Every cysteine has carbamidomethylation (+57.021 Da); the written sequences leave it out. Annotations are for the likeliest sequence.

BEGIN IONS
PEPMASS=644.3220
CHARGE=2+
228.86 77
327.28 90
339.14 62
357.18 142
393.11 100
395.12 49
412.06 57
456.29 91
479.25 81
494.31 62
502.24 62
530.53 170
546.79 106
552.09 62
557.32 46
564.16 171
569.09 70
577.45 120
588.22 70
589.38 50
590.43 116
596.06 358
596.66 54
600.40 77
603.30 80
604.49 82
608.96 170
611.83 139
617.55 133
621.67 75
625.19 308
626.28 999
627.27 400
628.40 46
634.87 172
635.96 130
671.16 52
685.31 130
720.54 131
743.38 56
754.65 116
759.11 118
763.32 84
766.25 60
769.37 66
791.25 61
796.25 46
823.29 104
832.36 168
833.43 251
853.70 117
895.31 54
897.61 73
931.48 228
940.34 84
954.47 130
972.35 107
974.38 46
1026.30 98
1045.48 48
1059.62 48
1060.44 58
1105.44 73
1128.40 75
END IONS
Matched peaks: 393.11 is y3 +FAR | 685.31 is y5 +YE | 832.36 is y6 +F | 931.48 is y7 +V | 1059.62 is y9 +GA | 530.53 is y9^2 | 357.18 is b4 | 456.29 is b5 +V | 603.30 is b6 +F | 766.25 is b7 +Y | 895.31 is b8 +E | 339.14 is b4-18
ID: DLGAVFYEFAR
Est. probability: 0.99
PTMs: none; Elemental formula: C61H86N14O17; Calculated mass: 1286.6295 Da; Intensity explained: 17%; Backbone bonds with an ion: 6 of 10; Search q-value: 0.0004; Taxon: Ceratopteris richardii; Stretches of unproven order: D1-L2, G3-A4, F9-R11

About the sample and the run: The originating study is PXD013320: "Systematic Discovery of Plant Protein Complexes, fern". Source organism: Ceratopteris richardii. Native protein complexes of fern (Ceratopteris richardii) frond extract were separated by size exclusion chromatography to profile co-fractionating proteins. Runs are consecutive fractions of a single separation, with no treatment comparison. Conditions of this sample: run type: fraction series; material: frond extract; extract: native extract, size exclusion chromatography. Cleaved with trypsin. What were the spectra measured on? Orbitrap Fusion. Fragment masses are of low resolution, good to about 0.5 m/z.